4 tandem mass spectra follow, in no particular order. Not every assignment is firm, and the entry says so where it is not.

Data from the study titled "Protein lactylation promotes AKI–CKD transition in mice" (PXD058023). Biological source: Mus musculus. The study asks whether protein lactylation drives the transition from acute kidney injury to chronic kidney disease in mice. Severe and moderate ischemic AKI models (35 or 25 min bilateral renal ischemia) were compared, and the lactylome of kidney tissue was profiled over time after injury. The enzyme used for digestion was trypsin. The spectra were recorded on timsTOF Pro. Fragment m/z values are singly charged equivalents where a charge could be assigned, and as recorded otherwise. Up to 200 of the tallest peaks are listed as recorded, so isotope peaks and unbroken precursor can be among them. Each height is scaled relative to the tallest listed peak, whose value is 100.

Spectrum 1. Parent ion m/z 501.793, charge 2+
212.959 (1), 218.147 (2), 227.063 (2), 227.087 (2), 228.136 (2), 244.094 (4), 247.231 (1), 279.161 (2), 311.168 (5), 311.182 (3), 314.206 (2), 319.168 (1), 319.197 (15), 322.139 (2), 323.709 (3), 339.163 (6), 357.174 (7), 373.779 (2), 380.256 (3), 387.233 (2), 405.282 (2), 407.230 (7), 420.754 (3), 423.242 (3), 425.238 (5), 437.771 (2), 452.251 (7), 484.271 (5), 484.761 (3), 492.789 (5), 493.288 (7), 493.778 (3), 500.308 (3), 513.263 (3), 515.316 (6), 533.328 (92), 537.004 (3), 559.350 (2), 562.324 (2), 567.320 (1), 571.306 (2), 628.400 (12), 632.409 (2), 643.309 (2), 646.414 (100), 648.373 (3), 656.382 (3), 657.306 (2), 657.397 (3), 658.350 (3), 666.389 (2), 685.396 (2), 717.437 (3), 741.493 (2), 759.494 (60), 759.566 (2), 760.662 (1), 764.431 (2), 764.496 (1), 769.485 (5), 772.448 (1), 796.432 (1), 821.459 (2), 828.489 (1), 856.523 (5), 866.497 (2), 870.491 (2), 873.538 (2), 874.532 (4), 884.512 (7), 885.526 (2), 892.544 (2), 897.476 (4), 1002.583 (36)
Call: ENILK[hydroxyisobutyryl]TAK, probability 90%
Bonds covered: 6 of 7
Protein's organism: Mus musculus
Residues the ladder does not order: A7-K8
Labelled peaks: 218.147: y(2), 319.197: y(3), 533.328: y(4), 646.414: y(5), 323.709: y(5)^2+, 759.494: y(6), 380.256: y(6)^2+, 873.538: y(7), 244.094: b(2), 357.174: b(3), 515.316: y(4)-18, 628.400: y(5)-18, 741.493: y(6)-18, 856.523: y(7)-17, 227.063: b(2)-17, 339.163: b(3)-18, 452.251: b(4)-18, 666.389: b(5)-18, 492.789: precursor-18^2+, 493.288: precursor-17^2+, 1002.583: precursor, 228.136: internal-NI, 500.308: internal-LK[hydroxyisobutyryl]TA

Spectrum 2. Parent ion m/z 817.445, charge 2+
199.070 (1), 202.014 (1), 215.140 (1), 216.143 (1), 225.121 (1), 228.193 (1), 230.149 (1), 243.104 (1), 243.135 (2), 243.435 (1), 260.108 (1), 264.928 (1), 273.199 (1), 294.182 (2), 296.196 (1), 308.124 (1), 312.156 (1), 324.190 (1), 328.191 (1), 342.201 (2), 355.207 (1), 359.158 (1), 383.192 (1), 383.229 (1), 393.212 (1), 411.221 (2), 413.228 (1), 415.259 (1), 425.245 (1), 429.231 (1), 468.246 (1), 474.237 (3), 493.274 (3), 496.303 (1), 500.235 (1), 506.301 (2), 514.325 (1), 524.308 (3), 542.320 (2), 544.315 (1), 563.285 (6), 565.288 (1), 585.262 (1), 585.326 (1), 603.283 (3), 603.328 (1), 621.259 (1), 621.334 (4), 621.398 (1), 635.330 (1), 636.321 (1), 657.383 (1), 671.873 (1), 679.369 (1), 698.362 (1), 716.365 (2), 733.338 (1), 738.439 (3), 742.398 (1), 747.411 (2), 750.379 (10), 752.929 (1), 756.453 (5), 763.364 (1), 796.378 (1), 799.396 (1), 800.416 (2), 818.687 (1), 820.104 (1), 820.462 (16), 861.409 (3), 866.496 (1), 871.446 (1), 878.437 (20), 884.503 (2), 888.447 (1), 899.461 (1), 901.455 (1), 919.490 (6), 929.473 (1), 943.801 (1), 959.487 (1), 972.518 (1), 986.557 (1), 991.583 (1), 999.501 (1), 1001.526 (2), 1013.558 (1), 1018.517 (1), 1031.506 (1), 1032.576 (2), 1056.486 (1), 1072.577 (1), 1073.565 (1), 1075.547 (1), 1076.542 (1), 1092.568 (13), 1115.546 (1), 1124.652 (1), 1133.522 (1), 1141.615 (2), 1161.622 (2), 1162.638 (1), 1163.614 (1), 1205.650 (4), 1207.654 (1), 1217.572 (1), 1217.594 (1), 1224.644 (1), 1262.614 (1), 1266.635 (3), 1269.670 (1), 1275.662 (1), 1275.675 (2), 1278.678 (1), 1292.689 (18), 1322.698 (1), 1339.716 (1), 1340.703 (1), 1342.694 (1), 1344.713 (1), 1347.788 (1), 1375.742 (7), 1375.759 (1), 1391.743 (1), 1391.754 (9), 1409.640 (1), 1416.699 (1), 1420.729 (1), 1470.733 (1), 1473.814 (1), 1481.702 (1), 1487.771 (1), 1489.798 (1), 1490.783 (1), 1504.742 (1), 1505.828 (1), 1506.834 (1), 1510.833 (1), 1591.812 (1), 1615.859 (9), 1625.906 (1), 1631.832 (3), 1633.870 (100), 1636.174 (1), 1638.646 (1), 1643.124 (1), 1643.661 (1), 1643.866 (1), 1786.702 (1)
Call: ELVSLK[hydroxyisobutyryl]QEQQAFK, probability 90%
Bonds covered: 12 of 12
Protein's organism: Mus musculus
Residues the ladder does not order: none
Labelled peaks: 294.182: y(2), 493.274: y(4), 621.334: y(5), 750.379: y(6), 878.437: y(7), 1092.568: y(8), 1205.650: y(9), 603.328: y(9)^2+, 1292.689: y(10), 1391.754: y(11), 752.929: y(12)^2+, 243.135: b(2), 342.201: b(3), 429.231: b(4), 542.320: b(5), 756.453: b(6), 884.503: b(7), 1013.558: b(8), 1141.615: b(9), 1269.670: b(10), 635.330: b(10)^2+, 1340.703: b(11), 1487.771: b(12), 733.338: y(6)-17, 861.409: y(7)-17, 1075.547: y(8)-17, 1275.675: y(10)-17, 225.121: b(2)-18, 324.190: b(3)-18, 411.221: b(4)-18, 524.308: b(5)-18, 738.439: b(6)-18, 866.496: b(7)-18, 1322.698: b(11)-18, 1470.733: b(12)-17, 215.140: a(2), 514.325: a(5), 1633.870: precursor, 415.259: internal-SLK[hydroxyisobutyryl], 585.326: internal-LK[hydroxyisobutyryl]QE, 216.143: a(2) isotope, 1076.542: y(8)-17 isotope

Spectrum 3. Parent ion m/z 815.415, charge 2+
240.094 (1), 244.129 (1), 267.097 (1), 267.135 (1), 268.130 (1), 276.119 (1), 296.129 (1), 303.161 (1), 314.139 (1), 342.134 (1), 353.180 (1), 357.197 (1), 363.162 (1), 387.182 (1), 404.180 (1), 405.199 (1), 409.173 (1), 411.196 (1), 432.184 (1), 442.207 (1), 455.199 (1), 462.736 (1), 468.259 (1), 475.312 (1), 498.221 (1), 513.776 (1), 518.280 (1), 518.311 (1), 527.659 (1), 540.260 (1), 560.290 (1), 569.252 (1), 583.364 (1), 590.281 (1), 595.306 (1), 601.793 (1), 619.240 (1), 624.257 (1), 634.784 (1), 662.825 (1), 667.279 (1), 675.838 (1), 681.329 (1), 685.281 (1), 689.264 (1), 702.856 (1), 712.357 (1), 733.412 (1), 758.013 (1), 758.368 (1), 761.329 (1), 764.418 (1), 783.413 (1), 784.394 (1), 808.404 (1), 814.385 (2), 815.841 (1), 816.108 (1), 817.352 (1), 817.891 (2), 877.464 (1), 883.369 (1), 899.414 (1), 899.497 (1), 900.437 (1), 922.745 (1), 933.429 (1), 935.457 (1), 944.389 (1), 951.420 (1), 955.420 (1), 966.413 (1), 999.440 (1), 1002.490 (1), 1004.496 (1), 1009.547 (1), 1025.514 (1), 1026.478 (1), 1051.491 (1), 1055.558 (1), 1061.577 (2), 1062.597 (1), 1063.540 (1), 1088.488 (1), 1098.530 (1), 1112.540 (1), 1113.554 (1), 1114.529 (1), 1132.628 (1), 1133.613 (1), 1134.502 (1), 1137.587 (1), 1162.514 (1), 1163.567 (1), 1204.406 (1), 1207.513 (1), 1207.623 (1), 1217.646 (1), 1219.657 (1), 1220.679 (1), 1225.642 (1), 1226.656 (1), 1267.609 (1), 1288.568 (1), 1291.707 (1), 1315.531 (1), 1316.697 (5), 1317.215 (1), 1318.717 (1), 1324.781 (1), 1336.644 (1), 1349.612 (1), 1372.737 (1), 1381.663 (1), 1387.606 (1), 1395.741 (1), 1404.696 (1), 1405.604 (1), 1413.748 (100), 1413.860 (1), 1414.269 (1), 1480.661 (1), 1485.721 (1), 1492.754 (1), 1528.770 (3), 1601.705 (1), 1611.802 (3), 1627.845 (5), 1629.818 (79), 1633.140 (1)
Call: TDPPSADK[hydroxyisobutyryl]TLLEEK, probability 35%
Labelled peaks: 405.199: y(3), 518.280: y(4), 1061.577: y(8), 1132.628: y(9), 1219.657: y(10), 1316.697: y(11), 1413.748: y(12), 1528.770: y(13), 314.139: b(3), 498.221: b(5), 569.252: b(6), 1112.540: b(10), 1225.642: b(11), 387.182: y(3)-18, 1395.741: y(12)-18, 296.129: b(3)-18, 1207.623: b(11)-18, 1336.644: b(12)-18, 1629.818: precursor, 353.180: internal-PPSA

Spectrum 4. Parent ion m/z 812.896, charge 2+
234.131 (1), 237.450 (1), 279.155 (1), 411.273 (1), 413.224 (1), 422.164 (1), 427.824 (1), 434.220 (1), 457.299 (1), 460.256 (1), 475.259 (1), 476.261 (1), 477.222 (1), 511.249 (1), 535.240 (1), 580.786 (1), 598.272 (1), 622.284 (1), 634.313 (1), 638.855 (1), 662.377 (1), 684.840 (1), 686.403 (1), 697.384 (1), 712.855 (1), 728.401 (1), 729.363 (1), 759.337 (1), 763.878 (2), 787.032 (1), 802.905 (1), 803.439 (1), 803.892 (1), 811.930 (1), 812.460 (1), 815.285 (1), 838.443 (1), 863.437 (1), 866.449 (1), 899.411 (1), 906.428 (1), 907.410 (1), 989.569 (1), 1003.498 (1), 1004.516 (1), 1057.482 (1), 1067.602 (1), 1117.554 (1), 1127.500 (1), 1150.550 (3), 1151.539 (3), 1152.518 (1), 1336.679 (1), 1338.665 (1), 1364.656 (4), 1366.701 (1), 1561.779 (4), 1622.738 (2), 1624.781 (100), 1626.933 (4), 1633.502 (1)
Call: M[Oxidation]IK[hydroxyisobutyryl]PFFHSLC[Carbamidomethyl]DK, probability 40%
Labelled peaks: 422.164: y(3), 622.284: y(5), 759.337: y(6), 906.428: y(7), 1150.550: y(9), 1364.656: y(10), 475.259: b(3), 866.449: b(6), 1003.498: b(7), 803.892: precursor-18^2+, 1624.781: precursor